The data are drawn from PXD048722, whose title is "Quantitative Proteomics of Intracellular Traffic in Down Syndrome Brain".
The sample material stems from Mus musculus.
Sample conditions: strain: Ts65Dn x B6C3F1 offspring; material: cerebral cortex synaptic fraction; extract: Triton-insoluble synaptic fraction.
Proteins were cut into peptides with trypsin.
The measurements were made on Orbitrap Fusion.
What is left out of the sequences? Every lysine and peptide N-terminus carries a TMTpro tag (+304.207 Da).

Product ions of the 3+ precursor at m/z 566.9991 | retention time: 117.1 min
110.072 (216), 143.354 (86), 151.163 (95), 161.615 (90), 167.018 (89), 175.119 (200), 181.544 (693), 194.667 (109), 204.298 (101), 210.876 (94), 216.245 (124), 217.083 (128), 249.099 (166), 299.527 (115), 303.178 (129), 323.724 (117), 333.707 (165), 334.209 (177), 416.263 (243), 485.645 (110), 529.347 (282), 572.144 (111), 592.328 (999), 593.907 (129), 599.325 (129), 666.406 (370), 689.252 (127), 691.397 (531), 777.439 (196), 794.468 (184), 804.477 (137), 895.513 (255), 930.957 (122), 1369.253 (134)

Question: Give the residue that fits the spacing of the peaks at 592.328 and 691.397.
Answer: Gap 99.069: valine (V), residue mass 99.068.

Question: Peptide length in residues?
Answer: 12 residues in total.

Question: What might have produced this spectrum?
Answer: ASEVLTQHLLQR 99%

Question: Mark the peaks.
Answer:
592.328  b3
691.397  b4
666.406  y5
529.347  y4
895.513  y7
416.263  y3
110.072  imm. H
175.119  y1
777.439  y6-NH3
794.468  y6
333.707  y5^2
804.477  b5
303.178  y2
217.083  int SE

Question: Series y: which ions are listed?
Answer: y1, y2, y3, y4, y5, y6 and y7.